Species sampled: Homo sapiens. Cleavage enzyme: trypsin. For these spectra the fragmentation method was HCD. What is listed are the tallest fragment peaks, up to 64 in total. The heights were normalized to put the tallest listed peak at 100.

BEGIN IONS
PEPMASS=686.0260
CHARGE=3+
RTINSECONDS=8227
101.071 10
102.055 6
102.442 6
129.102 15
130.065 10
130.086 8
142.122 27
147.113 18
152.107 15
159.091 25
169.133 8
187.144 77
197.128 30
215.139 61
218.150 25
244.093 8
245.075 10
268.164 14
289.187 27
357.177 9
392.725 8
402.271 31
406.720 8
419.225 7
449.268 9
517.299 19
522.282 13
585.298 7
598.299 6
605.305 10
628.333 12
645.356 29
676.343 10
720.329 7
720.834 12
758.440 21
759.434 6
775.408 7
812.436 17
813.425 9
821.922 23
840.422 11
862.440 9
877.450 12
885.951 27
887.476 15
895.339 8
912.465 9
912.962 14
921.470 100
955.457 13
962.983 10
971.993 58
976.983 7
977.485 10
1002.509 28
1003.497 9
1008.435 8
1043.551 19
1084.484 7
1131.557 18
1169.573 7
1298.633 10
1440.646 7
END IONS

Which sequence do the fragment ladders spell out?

The precursor's neutral mass is 2055.056 Da, given m/z 686.0260 and charge 3+.

y series, reading in from the C-terminus, initial value water plus a proton (19.018):
y1 147.113: +128.095 = K
y2 218.150: +71.037 = A
y3 289.187: +71.037 = A
y4 402.271: +113.084 = L/I
y5 517.299: +115.028 = D
y6 645.356: +128.057 = Q
y7 758.440: +113.084 = L/I
y8 887.476: +129.036 = E
y9 1002.509: +115.033 = D
y10 1131.557: +129.048 = E
Difference between MH+ and the last y ion: 924.51 = residues not identified by this step

b series | from N-terminus | start H+ (1.007):
b2 215.139: +214.132 = a gap, perhaps L/I + T
b 812.436: +597.297 = residues not identified by this step
b 1298.633: +486.197 = residues not identified by this step

Given the precursor mass, the b ion at 812.436 and the y ion at 1131.557 break bonds that are 113.08 apart: L/I

From these steps alone: (214.132 Da)(597.297 Da)LEDELQDLAAK. Any L could be I.

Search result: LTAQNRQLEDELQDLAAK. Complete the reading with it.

214.132 Da is LT, whose residues add up to 214.132.
597.297 Da is AQNRQ, whose residues add up to 597.298.
Calculated mass 2055.060 Da; observed 2055.056 Da.

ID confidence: near certain, 99%
Matched peaks: 147.11 = y1 +K, 218.15 = y2 +A, 289.19 = y3 +A, 402.27 = y4 +L, 517.30 = y5 +D, 645.36 = y6 +Q, 758.44 = y7 +L, 887.48 = y8 +E, 1002.51 = y9 +D, 1131.56 = y10 +E, 821.92 = y14++, 885.95 = y15++ +Q, 921.47 = y16++ +A, 971.99 = y17++ +T, 215.14 = b2 +LT, 812.44 = b7, 406.72 = b7++, 585.30 = b10++ +LED, 1298.63 = b11 +E, 129.10 = y1-H2O, 130.09 = y1-NH3, 628.33 = y6-NH3, 912.47 = y16-H2O++, 912.96 = y16-NH3++, 962.98 = y17-H2O++, 197.13 = b2-H2O, 268.16 = b3-H2O, 187.14 = a2, 244.09 = int(QD), 245.08 = int(ED), 357.18 = int(LQD), 101.07 = Q immonium, 102.06 = E immonium